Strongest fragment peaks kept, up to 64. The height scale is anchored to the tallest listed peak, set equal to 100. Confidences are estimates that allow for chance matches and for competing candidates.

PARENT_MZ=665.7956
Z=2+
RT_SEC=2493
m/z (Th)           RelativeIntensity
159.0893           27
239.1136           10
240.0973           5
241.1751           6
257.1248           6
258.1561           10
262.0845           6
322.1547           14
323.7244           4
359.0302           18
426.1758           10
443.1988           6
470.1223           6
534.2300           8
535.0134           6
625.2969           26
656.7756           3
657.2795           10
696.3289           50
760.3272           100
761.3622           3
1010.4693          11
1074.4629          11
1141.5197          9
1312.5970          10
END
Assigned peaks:
159.0893,W immonium
239.1136,b2-H2O
240.0973,b2-NH3
257.1248,b2
258.1561,y2-CH4SO
322.1547,y2
426.1758,b3-NH3
443.1988,b3
534.2300,y4
657.2795,precursor-NH3^2
696.3289,y6-CH4SO
760.3272,y6
1010.4693,y8-CH4SO
1074.4629,y8
Candidate: QQWQPEPDM(+15.99)R (0.99)
Precursor mass error: -0.4 ppm; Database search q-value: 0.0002; Residues the ladder does not order: P5-E6, P7-D8, M9-R10

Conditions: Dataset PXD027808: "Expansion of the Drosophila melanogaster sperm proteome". The sample analysed here came from Drosophila melanogaster. Sperm in LDS buffer with reducing agent, 1D SDS-PAGE, in-gel trypsin digestion; nano C18 EASY-spray column, 120 min acetonitrile gradient; Q Exactive, data-dependent Top 20 MS/MS. Recorded for this sample: strain: w1118; material: sperm from seminal vesicles; time: 7 days old; medium: cornmeal medium. Peptides were generated by digestion with trypsin. Mass spectrometer: Q Exactive.